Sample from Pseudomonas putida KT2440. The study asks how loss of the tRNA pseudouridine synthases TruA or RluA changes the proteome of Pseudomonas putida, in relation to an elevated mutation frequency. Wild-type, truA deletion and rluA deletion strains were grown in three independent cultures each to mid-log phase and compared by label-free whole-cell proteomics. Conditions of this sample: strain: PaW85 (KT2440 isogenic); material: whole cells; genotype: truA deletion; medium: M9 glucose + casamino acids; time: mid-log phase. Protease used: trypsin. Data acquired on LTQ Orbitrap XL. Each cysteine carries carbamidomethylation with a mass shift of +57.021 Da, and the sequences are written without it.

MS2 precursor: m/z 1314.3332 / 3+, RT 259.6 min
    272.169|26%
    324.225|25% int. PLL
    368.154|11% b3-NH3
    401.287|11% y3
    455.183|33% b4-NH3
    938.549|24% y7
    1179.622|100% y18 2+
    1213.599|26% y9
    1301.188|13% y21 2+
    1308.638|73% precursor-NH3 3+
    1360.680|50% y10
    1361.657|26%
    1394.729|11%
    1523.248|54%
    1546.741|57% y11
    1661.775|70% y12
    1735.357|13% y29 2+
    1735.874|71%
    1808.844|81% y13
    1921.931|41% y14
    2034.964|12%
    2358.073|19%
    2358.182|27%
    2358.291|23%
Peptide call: QQQSPSQLADAWSGVPLLLLFDWFCDWTHLILR
Match probability: 90%
Next best: none
Modifications: only the fixed ones
Precursor error: +0.2 ppm
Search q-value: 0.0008
Organism: Pseudomonas putida
Observed mass: 3939.978 Da
Stretches of unproven order: Q1-S4, P5-W12, S13-V15, P16-L19, C25-D26, W27-L30, I31-R33